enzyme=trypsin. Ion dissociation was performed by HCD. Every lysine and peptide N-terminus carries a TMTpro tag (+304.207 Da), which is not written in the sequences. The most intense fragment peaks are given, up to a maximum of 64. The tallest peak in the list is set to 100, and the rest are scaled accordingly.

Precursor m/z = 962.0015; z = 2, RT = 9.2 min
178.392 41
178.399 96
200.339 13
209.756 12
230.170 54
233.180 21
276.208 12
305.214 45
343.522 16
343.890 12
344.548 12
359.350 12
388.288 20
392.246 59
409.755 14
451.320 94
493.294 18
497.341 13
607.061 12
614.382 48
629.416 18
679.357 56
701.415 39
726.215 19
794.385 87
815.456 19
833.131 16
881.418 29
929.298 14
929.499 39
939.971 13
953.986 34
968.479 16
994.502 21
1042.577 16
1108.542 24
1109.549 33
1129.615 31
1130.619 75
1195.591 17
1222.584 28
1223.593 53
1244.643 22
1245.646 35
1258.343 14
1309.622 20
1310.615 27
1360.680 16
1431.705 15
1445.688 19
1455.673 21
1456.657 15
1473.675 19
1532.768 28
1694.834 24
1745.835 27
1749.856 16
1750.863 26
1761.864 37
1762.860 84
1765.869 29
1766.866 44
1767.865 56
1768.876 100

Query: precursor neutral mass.
1921.988 Da, where the mass equals 2 times (m/z − 1.00728).

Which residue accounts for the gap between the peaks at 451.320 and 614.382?
The residue matching the gap of 163.062 is tyrosine (Y), residue mass 163.063.

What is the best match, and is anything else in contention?
STADDSLNNSYK (almost certain, 99%)

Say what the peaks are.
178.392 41 unassigned
178.399 96 unassigned
200.339 13 unassigned
209.756 12 unassigned
230.170 54 unassigned
233.180 21 unassigned
276.208 12 unassigned
305.214 45 tag ion
343.522 16 unassigned
343.890 12 unassigned
344.548 12 unassigned
359.350 12 unassigned
388.288 20 unassigned
392.246 59 b1
409.755 14 unassigned
451.320 94 y1
493.294 18 b2
497.341 13 unassigned
607.061 12 unassigned
614.382 48 y2
629.416 18 unassigned
679.357 56 b4
701.415 39 y3
726.215 19 unassigned
794.385 87 b5
815.456 19 y4
833.131 16 unassigned
881.418 29 b6
929.298 14 unassigned
929.499 39 y5
939.971 13 unassigned
953.986 34 unassigned
968.479 16 unassigned
994.502 21 b7
1042.577 16 y6
1108.542 24 b8
1109.549 33 b8 13C
1129.615 31 y7
1130.619 75 unassigned
1195.591 17 unassigned
1222.584 28 b9
1223.593 53 unassigned
1244.643 22 y8
1245.646 35 unassigned
1258.343 14 unassigned
1309.622 20 b10
1310.615 27 b10 13C
1360.680 16 unassigned
1431.705 15 unassigned
1445.688 19 unassigned
1455.673 21 unassigned
1456.657 15 unassigned
1473.675 19 unassigned
1532.768 28 unassigned
1694.834 24 unassigned
1745.835 27 unassigned
1749.856 16 unassigned
1750.863 26 unassigned
1761.864 37 unassigned
1762.860 84 unassigned
1765.869 29 unassigned
1766.866 44 unassigned
1767.865 56 unassigned
1768.876 100 unassigned